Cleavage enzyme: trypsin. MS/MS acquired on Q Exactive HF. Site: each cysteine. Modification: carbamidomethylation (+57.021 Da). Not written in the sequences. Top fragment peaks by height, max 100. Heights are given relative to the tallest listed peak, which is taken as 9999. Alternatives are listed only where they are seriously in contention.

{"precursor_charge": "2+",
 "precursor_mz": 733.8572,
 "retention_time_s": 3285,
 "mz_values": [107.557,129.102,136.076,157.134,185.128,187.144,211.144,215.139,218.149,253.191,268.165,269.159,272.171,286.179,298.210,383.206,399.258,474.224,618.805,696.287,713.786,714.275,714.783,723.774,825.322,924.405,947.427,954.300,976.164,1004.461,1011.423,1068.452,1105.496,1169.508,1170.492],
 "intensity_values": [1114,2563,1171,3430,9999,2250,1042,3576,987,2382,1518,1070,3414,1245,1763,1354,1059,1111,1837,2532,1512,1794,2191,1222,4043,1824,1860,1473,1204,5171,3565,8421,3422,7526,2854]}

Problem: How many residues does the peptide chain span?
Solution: Residues: 14.

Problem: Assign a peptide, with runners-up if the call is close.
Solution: IAITGSVESM(ox)EDAK [very high, 99%]

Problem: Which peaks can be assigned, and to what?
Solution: [(218.149, "y2"), (696.287, "y6"), (825.322, "y7"), (924.405, "y8"), (1011.423, "y9"), (1068.452, "y10"), (1169.508, "y11"), (185.128, "b2"), (298.210, "b3"), (399.258, "b4"), (129.102, "y1-H2O"), (947.427, "y9-CH4SO"), (1105.496, "y11-CH4SO"), (157.134, "a2"), (187.144, "internal IT-CO"), (215.139, "internal IT")]

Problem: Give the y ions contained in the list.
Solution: y2, y6, y7, y8, y9, y10 and y11.

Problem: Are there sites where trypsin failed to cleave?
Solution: The peptide contains none.

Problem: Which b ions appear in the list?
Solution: b2, b3 and b4.

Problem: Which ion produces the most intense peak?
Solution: At m/z 185.128 the ion is b2, which denotes the first 2 residues (IA), charge 1+.